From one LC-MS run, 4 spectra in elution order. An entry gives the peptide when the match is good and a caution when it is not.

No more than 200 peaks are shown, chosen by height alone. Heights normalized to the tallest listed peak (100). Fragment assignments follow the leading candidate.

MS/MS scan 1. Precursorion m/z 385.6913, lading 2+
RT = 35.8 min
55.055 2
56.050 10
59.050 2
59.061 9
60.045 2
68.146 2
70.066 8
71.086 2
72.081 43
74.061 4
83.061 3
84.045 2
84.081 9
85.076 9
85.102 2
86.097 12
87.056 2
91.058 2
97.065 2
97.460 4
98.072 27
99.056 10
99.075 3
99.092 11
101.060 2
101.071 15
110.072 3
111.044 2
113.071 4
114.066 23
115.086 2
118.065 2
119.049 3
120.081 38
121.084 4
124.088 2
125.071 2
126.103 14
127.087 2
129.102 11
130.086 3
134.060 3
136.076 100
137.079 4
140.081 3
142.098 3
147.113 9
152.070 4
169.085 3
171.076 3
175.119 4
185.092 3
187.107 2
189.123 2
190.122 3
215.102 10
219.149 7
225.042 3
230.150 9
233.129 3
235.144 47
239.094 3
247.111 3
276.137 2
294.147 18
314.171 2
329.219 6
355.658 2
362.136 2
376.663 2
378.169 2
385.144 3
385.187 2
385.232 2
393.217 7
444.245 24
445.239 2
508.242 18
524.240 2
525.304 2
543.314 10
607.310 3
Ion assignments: nothing assigned
Peptide call: no peptide assigned

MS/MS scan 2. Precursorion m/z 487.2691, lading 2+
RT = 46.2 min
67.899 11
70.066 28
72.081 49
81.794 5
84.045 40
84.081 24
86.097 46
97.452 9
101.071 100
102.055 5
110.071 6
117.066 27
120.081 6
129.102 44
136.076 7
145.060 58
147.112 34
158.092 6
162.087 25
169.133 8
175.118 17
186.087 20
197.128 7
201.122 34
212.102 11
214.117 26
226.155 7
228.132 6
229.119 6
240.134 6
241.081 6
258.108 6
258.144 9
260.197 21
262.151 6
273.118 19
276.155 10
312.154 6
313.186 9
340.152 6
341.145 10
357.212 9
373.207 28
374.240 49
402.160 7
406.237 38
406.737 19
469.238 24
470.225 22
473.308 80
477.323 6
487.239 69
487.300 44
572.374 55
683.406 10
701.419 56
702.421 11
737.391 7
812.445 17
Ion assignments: nothing assigned
Peptide call: unidentified

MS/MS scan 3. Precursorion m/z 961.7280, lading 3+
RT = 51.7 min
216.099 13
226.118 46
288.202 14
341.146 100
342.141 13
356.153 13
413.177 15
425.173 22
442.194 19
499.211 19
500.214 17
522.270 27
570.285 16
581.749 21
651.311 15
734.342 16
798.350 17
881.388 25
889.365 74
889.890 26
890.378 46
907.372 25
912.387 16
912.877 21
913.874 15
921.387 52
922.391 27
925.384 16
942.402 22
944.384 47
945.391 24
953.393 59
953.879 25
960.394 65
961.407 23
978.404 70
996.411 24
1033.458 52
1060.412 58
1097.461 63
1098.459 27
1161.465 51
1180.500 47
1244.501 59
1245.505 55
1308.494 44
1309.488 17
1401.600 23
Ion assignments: nothing assigned
Peptide call: unidentified

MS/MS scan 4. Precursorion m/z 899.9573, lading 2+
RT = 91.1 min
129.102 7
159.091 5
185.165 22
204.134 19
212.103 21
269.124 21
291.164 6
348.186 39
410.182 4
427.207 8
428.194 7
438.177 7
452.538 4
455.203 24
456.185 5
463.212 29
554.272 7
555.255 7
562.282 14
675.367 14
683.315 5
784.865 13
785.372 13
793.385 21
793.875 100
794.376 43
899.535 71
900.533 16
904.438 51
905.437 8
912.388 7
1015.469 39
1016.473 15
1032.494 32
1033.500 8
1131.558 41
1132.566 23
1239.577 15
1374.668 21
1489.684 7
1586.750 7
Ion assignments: nothing assigned
Peptide call: no confident match

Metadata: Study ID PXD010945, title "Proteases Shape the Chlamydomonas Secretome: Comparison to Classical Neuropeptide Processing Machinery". Organism(s): Chlamydomonas reinhardtii. Conditions of this sample: material: soluble secretome of mating gametes; extract: SDS-PAGE gel slice, tryptic digest. The proteins underwent trypsin digestion. Instrument = Orbitrap Fusion.